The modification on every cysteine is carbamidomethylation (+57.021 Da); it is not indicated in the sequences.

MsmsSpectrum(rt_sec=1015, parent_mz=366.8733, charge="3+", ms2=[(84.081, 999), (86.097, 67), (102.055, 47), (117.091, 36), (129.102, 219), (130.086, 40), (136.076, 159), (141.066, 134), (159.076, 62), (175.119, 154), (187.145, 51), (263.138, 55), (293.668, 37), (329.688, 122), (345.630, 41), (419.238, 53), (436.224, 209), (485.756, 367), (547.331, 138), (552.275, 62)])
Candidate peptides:
1. KVYREFTR (very high, 99%)
Mods: none
Formula: C50H79N15O13
Calculated mass: 1097.5982 Da
Share of listed intensity explained: 76%
Cleavages seen: 4 of 7
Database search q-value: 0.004
Protein match: SHSP domain-containing protein (DPMN_013538, A0A9D4S2L9)
Position in protein: 120-127
Precursor neutral mass: 1097.598 Da
Peak annotations:
84.081  imm(K-NH3)
102.055  imm(E)
136.076  imm(Y)
175.119  y1
329.688  b5-H2O++
419.238  VYR internal
436.224  y6++
485.756  y7++
547.331  b4
552.275  y4

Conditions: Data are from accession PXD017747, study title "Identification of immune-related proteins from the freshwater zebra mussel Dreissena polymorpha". The sample originates from Dreissena polymorpha. The proteins underwent trypsin digestion. MS used: Q Exactive HF.